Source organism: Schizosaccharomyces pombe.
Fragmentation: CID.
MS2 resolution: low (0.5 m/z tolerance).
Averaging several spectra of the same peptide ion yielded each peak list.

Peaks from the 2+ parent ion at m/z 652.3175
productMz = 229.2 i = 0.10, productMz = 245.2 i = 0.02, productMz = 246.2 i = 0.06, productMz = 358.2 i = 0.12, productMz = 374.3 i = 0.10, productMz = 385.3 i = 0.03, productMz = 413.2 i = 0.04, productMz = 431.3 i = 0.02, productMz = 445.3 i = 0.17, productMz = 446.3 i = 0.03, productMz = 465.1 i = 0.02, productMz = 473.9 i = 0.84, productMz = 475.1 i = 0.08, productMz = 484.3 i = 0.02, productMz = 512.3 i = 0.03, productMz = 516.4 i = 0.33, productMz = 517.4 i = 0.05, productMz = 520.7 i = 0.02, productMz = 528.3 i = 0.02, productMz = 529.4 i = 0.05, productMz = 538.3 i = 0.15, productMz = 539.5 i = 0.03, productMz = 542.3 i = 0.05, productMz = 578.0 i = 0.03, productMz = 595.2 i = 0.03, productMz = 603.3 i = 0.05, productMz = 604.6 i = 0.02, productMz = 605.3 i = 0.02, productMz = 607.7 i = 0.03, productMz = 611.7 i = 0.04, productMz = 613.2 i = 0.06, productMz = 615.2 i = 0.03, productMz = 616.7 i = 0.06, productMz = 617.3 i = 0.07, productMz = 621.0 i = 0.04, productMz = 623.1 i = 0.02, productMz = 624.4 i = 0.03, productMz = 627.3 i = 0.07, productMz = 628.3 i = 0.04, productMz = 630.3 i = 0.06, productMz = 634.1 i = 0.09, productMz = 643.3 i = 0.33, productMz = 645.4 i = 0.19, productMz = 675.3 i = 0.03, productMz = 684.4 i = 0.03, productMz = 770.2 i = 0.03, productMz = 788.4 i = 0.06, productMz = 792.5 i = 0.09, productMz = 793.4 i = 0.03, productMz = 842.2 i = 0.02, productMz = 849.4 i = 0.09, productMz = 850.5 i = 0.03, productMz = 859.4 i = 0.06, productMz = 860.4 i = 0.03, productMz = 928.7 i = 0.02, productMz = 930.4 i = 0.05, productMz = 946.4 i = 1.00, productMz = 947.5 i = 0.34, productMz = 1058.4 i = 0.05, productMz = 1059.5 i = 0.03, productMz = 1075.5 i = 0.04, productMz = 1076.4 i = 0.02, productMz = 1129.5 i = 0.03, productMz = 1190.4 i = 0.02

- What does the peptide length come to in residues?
  12 residues.

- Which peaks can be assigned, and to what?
  y2 +AR	246.2
y3 +Q	374.3
y4 +A	445.3
y5 +A	516.4
y6 +E	645.4
y7 +F	792.5
y8 +G	849.4
y9 +P	946.4
y9^2+	473.9
y10 +E	1075.5
y10^2+	538.3
b2 +ID	229.2
b3 +E	358.2
b5 +PG	512.3
b7 +FE	788.4
b8 +A	859.4
b9 +A	930.4
b11 +QA	1129.5
y6-H2O	627.3
a5	484.3
parent-H2O^2+	643.3
y4 isotope	446.3
y5 isotope	517.4
y7 isotope	793.4
y8 isotope	850.5
b8 isotope	860.4
y9 isotope	947.5
y10 isotope	1076.4

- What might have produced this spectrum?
  1. IDEPGFEAAQAR, probability 0.99

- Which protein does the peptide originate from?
  Alanine--tRNA ligase (ala1, O13914), residues 444 to 455.

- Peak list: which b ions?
  b2, b3, b5, b7, b8, b9 and b11.

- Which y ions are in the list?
  y2, y3, y4, y5, y6, y7, y8, y9 and y10.

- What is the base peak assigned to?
  The signal at m/z 946.4 corresponds to y9, namely the last 9 residues (PGFEAAQAR), charge 1+.